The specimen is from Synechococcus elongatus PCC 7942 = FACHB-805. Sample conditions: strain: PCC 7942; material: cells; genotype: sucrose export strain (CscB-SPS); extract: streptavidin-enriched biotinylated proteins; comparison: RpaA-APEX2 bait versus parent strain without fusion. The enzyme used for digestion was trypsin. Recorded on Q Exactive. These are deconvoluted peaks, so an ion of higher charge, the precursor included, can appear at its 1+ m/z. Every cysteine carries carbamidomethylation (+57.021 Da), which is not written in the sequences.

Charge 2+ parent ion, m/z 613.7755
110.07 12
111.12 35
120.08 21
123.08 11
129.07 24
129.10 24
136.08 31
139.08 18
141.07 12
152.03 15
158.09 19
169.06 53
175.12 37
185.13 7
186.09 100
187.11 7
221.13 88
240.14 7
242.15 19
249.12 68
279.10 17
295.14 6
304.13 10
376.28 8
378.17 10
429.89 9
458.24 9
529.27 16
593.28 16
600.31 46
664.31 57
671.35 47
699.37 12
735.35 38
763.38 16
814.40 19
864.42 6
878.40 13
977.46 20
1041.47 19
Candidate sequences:
#1 GQYDVAAAM[Oxidation]ER 99%
PTMs: oxidation on M9
Formula: C50H79N15O19S
Error: -2.7 ppm
Cleavages seen: 6 of 10
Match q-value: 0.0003
Protein match: acid phosphatase (Synpcc7942_0787, Q31Q50)
Protein positions: 58-68
Taxon: Synechococcus elongatus
Neutral mass: 1225.536 Da
Residues the ladder does not order: G1-Q2, A7-E10
Fragment annotation:
175.12	y1
593.28	y5
664.31	y6
763.38	y7
878.40	y8
1041.47	y9
186.09	b2
458.24	y4-CH4SO
529.27	y5-CH4SO
600.31	y6-CH4SO
977.46	y9-CH4SO
169.06	b2-NH3
158.09	a2
242.15	int VAA
378.17	int YDV
136.08	imm Y